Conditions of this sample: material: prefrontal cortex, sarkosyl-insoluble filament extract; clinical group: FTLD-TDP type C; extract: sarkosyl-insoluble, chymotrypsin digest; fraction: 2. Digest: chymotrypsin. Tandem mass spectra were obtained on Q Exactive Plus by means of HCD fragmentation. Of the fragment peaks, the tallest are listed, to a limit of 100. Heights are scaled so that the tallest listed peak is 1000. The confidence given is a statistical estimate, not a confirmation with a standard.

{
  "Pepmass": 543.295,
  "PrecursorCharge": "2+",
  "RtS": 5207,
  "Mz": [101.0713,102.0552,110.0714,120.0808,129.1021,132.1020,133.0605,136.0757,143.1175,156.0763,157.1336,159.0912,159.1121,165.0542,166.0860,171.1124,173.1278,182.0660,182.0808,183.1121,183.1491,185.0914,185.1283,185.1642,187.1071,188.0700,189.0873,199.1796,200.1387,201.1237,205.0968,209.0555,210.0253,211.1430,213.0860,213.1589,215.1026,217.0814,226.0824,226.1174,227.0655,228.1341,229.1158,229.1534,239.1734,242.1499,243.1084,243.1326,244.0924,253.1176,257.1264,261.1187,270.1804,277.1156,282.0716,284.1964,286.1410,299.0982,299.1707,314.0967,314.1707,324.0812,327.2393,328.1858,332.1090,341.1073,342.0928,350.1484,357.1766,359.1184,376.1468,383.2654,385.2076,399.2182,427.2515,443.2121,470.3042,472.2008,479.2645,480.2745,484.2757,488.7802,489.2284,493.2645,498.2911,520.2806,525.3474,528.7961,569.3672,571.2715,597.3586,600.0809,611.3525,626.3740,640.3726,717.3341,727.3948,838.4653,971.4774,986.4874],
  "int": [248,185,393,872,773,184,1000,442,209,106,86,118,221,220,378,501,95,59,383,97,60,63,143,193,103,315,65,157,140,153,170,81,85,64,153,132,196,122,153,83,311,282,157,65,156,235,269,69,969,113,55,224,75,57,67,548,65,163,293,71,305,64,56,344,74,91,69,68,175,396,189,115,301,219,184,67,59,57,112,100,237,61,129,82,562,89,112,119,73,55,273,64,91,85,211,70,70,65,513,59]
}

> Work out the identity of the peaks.
133.0605 is y1, 244.0924 is y2-NH3, 498.2911 is b5, 284.1964 is b3, 171.1124 is b2, 359.1184 is y3-NH3, 328.1858 is internal IVD, 314.1707 is internal VDV, 597.3586 is b6, 243.1084 is y2-H2O, 101.0713 is imm Q, 261.1187 is y2, 143.1175 is a2, 376.1468 is y3, 427.2515 is internal IVDV, 357.1766 is internal IDQ, 489.2284 is y4, 383.2654 is b4, 569.3672 is a6, 443.2121 is internal DVID, 472.2008 is y4-NH3, 571.2715 is y5-NH3

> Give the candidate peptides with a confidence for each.
VAIVDVIDQN (99%)

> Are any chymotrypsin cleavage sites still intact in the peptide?
It has none.

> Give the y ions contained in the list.
y1, y2, y3 and y4.

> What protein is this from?
Large ribosomal subunit protein eL14 (RPL14, P50914), residues 25 to 34.